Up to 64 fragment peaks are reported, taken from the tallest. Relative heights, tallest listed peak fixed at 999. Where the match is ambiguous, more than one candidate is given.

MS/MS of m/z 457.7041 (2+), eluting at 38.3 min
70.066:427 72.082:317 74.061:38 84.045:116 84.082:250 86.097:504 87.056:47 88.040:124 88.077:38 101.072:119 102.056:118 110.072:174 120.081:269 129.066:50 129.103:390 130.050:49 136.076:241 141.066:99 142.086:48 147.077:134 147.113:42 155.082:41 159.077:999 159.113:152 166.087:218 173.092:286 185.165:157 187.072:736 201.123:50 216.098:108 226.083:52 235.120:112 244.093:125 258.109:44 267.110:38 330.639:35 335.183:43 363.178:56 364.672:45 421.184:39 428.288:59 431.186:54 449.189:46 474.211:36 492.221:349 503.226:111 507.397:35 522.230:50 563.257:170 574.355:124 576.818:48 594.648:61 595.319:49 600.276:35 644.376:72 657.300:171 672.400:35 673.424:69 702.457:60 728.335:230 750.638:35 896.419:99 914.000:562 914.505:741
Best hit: DAAGPHEAF - near certain, 99%
Mods: none | Monoisotopic mass: 913.3930 Da | Mass error: +0.7 ppm | Bonds covered: 5 of 8 | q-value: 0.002 | Source protein: Zinc finger and SCAN domain-containing protein 20 (ZSCAN20, P17040) | Protein positions: 61-69 | Precursor neutral mass: 913.394 Da | Order not fixed by the main ion series: D1-A2, H6-A8
Matched peaks:
m/z 166.087: y_1
m/z 503.226: y_4
m/z 600.276: y_5
m/z 657.300: y_6
m/z 728.335: y_7
m/z 364.672: y_7++
m/z 187.072: b_2
m/z 258.109: b_3
m/z 330.639: b_7-H2O++
m/z 88.040: a_1
m/z 159.077: a_2
m/z 449.189: prec-NH3++
m/z 363.178: internal AGPH
m/z 421.184: internal GPHE
m/z 70.066: imm(P)
m/z 84.045: imm(E-H2O)
m/z 102.056: imm(E)
m/z 110.072: imm(H)
m/z 120.081: imm(F)

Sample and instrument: The sample comes from Homo sapiens. Recorded for this sample: material: lung tumor tissue; clinical group: non-small cell lung carcinoma; extract: MHC class I immunoprecipitation (W6/32), eluted peptides. Measurement was carried out with no protease digestion. Instrument for these spectra: orbitrap.